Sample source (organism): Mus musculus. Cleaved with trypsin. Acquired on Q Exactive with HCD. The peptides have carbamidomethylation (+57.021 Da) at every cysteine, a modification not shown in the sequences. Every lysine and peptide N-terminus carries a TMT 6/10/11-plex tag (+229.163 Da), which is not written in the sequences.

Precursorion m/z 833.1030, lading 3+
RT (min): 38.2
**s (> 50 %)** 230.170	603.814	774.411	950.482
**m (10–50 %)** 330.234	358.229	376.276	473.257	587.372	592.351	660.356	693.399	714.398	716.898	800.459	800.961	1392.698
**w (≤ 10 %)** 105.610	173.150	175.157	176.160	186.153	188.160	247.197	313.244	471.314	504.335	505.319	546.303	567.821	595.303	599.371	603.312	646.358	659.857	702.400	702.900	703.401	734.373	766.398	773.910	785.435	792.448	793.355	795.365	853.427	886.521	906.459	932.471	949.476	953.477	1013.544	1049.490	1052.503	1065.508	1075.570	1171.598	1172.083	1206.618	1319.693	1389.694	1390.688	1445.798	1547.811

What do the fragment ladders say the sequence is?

The precursor at m/z 833.1030 with charge 3+ has a neutral mass of 2496.287 Da.

The y series is read from the C-terminus and starts from water plus a proton (19.018):
y1 376.276: +357.258 = K(+229.16)
y2 505.319: +129.043 = E
y3 592.351: +87.032 = S
y4 693.399: +101.048 = T
y5 853.427: +160.028 = C(+57.02)
y6 950.482: +97.055 = P
y7 1065.508: +115.026 = D
MH+ exceeds the last y ion by 1431.79, corresponding to a gap, left open

b series, reading in from the N-terminus, initial value a proton (1.007):
b1 358.229: +357.222 = Q with the terminal +229.16
b2 473.257: +115.028 = D
b 1206.618: +733.361 = a gap, left open
b 1319.693: +113.075 = L/I
b 1547.811: +228.118 = a gap consistent with D + L/I, or E + V

Across the two ladders, b 1319.693 to the complement of y 1065.508: 113.10 = L/I

The steps fix QD[733.361 Da]LLDPCTSEK, where a mass stands for residues that they leave open. L is written for L/I.

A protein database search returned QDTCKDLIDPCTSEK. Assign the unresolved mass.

The gap of 733.361 is TC[+57.0215]K[+229.1629]D, calculated 733.363.
Whole peptide: calculated 2496.281 Da, measured 2496.287.

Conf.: very strong
Labelled peaks: [(376.276, "y1 +K"), (505.319, "y2 +E"), (592.351, "y3 +S"), (693.399, "y4 +T"), (853.427, "y5 +C"), (950.482, "y6 +P"), (1065.508, "y7 +D"), (358.229, "b1 +Q"), (473.257, "b2 +D"), (546.303, "b5 2+ +TCK"), (1206.618, "b6 +D"), (603.814, "b6 2+"), (1319.693, "b7 +L"), (660.356, "b7 2+"), (716.898, "b8 2+ +I"), (1547.811, "b9 +D"), (774.411, "b9 2+"), (953.477, "b12 2+ +PCT"), (932.471, "y6-H2O"), (595.303, "b6-NH3 2+"), (1052.503, "b14-H2O 2+"), (330.234, "a1"), (734.373, "internal DTCK"), (230.170, "intact tag")]